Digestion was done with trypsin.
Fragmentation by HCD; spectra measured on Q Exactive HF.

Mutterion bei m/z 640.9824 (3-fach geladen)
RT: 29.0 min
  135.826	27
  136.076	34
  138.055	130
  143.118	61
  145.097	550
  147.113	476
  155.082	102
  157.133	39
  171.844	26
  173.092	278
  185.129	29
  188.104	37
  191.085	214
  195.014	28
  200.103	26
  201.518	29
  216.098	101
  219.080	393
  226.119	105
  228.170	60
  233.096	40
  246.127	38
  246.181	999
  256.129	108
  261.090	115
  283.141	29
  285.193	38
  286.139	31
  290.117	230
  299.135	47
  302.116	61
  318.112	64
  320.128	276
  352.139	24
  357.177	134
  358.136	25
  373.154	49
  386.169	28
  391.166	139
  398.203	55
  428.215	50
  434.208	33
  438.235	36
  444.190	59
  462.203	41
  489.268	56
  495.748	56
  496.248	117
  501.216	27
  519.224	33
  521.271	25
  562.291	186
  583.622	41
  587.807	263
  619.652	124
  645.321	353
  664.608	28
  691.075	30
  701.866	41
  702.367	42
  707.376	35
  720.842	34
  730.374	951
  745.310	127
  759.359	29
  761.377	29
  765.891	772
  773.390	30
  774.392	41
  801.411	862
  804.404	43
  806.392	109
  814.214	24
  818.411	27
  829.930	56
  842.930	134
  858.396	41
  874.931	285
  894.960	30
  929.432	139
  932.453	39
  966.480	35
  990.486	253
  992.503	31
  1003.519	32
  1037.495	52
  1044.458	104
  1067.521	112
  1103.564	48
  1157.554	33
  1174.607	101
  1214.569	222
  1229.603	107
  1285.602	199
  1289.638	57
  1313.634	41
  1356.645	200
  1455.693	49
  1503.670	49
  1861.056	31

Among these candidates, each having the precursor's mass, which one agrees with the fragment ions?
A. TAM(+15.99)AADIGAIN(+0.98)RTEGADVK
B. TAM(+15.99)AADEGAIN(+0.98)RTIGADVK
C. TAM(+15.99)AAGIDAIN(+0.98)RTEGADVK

Candidate C. In terms of matched b and y ions, the counts are 17 for A, 11 for B and 21 for C.

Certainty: secure, 98%
Fragment assignments: 145.10 = a2, 147.11 = y1, 155.08 = b2-H2O, 157.13 = internal AI-CO, 173.09 = b2, 185.13 = internal AI, 191.09 = internal AM(+15.99)-CO, 200.10 = internal AAG, 219.08 = internal AM(+15.99), 228.17 = y2-H2O, 246.18 = y2, 256.13 = b3-CH4SO, 286.14 = internal GID, 290.12 = internal AM(+15.99)A, 302.12 = b3-H2O, 320.13 = b3, 357.18 = internal AGID, 373.15 = b4-H2O, 391.17 = b4, 398.20 = b5-CH4SO, 434.21 = a5, 438.24 = y8^2, 444.19 = b5-H2O, 462.20 = b5, 489.27 = y5, 495.75 = y9^2, 501.22 = b6-H2O, 519.22 = b6, 583.62 = y17^3, 587.81 = y11^2, 619.65 = p-CH4SO^3, 645.32 = y12^2, 701.87 = y13^2, 702.37 = y13^2+i, 730.37 = y14^2, 765.89 = y15^2, 801.41 = y16^2, 842.93 = y17-CH4SO^2, 874.93 = y17^2, 990.49 = y9, 1103.56 = y10, 1174.61 = y11, 1289.64 = y12